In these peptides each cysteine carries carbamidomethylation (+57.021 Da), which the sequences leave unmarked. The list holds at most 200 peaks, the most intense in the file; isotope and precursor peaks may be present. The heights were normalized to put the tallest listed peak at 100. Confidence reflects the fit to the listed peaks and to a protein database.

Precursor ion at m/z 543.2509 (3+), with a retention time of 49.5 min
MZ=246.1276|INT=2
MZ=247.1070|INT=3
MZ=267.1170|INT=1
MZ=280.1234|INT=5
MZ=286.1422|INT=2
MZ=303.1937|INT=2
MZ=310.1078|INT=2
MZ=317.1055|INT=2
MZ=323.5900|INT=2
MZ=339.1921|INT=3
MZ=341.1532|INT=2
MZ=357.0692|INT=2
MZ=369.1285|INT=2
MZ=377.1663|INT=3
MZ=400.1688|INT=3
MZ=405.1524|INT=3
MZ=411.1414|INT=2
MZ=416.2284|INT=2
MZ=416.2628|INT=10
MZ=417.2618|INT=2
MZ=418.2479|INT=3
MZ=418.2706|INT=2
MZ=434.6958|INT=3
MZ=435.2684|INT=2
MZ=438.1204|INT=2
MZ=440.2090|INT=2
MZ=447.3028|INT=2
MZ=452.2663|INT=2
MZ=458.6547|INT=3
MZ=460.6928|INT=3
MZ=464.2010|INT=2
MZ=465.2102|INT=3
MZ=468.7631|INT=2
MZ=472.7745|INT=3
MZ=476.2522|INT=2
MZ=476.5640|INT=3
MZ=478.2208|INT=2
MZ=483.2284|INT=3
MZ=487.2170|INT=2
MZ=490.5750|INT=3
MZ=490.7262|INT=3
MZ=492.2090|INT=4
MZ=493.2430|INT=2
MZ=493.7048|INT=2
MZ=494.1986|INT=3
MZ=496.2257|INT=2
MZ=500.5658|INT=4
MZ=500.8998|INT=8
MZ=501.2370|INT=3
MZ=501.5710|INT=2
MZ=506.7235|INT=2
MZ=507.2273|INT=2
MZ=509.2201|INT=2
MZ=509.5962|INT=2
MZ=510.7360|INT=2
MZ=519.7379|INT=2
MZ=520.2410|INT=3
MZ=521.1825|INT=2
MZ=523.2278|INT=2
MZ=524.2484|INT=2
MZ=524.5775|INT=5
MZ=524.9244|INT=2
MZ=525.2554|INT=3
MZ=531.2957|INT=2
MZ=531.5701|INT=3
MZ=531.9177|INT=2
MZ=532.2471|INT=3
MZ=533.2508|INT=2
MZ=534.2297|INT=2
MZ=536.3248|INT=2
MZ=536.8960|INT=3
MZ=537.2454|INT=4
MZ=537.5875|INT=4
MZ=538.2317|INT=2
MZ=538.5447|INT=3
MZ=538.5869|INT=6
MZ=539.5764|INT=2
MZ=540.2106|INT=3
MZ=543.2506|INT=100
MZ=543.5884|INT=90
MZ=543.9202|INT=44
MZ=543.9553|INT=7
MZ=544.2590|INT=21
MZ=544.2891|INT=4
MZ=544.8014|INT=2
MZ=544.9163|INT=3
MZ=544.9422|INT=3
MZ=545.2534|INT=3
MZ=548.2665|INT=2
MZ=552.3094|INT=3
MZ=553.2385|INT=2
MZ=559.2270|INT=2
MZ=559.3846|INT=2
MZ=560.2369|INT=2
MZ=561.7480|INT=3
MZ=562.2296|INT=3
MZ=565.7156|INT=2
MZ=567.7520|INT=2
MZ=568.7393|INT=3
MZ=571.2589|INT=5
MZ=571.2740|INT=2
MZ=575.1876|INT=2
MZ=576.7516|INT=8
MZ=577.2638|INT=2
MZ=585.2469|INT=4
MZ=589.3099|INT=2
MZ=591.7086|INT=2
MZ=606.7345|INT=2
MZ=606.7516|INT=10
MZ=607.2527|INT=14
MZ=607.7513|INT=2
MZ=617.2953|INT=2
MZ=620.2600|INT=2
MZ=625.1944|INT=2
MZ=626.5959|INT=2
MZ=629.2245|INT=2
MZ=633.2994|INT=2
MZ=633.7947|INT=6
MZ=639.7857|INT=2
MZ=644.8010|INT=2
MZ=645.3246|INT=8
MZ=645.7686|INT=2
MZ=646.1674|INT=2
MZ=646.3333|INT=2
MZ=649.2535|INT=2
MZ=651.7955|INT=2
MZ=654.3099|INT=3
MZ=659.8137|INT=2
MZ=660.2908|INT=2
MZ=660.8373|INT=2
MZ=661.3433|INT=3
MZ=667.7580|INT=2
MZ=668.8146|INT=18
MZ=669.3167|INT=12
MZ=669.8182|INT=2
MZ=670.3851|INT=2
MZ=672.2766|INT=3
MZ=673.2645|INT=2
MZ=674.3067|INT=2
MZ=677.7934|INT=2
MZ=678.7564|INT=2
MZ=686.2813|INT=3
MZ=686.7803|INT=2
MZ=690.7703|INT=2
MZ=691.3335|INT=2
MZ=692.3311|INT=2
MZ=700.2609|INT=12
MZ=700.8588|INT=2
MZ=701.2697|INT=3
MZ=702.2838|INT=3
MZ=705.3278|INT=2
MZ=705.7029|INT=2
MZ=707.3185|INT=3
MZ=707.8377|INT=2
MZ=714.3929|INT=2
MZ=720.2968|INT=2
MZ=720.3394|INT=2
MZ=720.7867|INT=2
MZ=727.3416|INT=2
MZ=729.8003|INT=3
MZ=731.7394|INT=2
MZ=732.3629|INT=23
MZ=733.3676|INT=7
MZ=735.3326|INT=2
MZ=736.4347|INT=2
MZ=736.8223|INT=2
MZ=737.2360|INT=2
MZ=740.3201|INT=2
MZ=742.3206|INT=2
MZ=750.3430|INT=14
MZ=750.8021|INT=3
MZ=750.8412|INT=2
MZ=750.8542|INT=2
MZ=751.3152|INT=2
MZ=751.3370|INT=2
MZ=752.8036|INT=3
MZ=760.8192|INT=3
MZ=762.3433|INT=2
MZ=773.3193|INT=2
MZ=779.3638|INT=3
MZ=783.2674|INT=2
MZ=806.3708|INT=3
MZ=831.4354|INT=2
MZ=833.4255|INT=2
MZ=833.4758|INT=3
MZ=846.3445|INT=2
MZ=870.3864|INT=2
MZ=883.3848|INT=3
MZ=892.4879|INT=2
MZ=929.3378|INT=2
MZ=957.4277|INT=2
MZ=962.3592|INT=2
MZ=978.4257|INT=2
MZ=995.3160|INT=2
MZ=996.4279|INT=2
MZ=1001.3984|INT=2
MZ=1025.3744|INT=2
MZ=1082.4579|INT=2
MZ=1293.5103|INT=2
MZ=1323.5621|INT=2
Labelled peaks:
y4: 416.2628
y5 +D: 531.2957
y7 +GG: 645.3246
y8 +S: 732.3629
y9 +V: 831.4354
y12(2+) +D[Cation:Ca]AP: 576.7516
y13(2+) +L: 633.2994
y14(2+) +A: 668.8146
y15(2+) +Y: 750.3430
y15(3+): 500.5658
b5: 476.2522
b6 +D[Cation:Ca]: 629.2245
b7 +A: 700.2609
y6-17(2+): 286.1422
y12-18(2+): 567.7520
y14-18(2+): 659.8137
y14-17(2+): 660.2908
prec-18(3+): 537.2454
prec(3+): 543.2506
prec(3+) 13C: 543.5884
prec(3+) 13C2: 543.9202
prec(3+) 13C3: 544.2590
y7 13C: 646.3333
y14(2+) 13C: 669.3167
y14(2+) 13C2: 669.8182
b7 13C: 701.2697
y8 13C: 733.3676
y15(2+) 13C: 750.8412
y15(2+) 13C2: 751.3370
Candidate: GAYALDAPVSGGDIGAR with a calcium ion in place of two protons (+37.947 Da) (unlocalised)
ID confidence: probable
Not ruled out: -
Measured neutral mass: 1626.731 Da

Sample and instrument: Species: Adineta vaga. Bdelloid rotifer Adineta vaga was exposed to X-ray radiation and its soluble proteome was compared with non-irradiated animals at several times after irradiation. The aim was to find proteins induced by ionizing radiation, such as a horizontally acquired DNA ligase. Proteolysis was carried out with trypsin. The mass spectrometer was timsTOF Pro.